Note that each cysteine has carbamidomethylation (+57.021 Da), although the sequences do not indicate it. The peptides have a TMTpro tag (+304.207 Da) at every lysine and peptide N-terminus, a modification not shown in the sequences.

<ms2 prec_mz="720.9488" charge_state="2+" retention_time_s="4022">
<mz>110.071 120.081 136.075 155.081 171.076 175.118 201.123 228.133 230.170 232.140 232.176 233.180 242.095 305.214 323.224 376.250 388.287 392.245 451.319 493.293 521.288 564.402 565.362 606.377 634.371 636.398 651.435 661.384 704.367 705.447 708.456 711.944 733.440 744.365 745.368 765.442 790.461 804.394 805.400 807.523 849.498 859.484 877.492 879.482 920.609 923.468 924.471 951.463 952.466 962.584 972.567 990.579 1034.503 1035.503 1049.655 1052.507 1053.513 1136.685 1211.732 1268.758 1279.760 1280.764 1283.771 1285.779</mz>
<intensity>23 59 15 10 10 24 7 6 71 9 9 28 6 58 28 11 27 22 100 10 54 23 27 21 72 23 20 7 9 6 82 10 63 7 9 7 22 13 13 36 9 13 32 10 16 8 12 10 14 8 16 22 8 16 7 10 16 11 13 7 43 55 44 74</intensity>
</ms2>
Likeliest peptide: SEIVGSIK
Certainty: 99%
PTMs: only the fixed ones
Calculated mass: 1439.8845 Da
Share of listed intensity explained: 48%
Backbone bonds with an ion: 7 of 7
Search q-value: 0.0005
Protein match: AP-1 complex subunit mu-1 (AP1M1, Q9BXS5)
Organism: Homo sapiens
Precursor neutral mass: 1439.883 Da
Residues whose order the peaks leave open: none
Peak assignments: 451.319 = y1+ | 564.402 = y2+ | 651.435 = y3+ | 708.456 = y4+ | 807.523 = y5+ | 920.609 = y6+ | 1049.655 = y7+ | 392.245 = b1+ | 521.288 = b2+ | 634.371 = b3+ | 733.440 = b4+ | 790.461 = b5+ | 877.492 = b6+ | 990.579 = b7+ | 859.484 = b6-H2O+ | 972.567 = b7-H2O+ | 493.293 = a2+ | 606.377 = a3+ | 705.447 = a4+ | 849.498 = a6+ | 962.584 = a7+ | 711.944 = prec-H2O++ | 201.123 = int. SI | 305.214 = cleaved tag

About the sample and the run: The analysed material came from Homo sapiens. The proteins were cleaved with trypsin. Instrument and fragmentation method: Orbitrap Exploris 480, HCD.